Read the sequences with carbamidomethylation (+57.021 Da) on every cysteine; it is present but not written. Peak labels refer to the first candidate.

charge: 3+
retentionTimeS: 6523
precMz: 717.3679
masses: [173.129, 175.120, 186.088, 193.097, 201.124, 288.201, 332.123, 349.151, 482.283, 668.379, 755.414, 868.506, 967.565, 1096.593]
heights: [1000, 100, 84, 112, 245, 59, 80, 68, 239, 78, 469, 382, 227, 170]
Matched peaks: 175.120 [y(1) +R] | 288.201 [y(2) +I] | 482.283 [y(4) +GH] | 668.379 [y(6) +SV] | 755.414 [y(7) +S] | 868.506 [y(8) +L] | 967.565 [y(9) +V] | 1096.593 [y(10) +E] | 201.124 [b(2) +SI] | 173.129 [a(2)] | 186.088 [int QG] | 349.151 [int QGY]
Top candidate: SIQGYLGDGYEVLSSVGHIR
Chance of being right: 90%
Molecular formula: C95H148N26O31
Calculated mass: 2149.0804 Da
Backbone bonds with an ion: 9 of 19

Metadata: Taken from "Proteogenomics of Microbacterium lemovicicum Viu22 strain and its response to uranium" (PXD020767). Biological source: Microbacterium sp. LEw-1055. Digestion enzyme: trypsin. The instrument in this experiment was Q Exactive HF.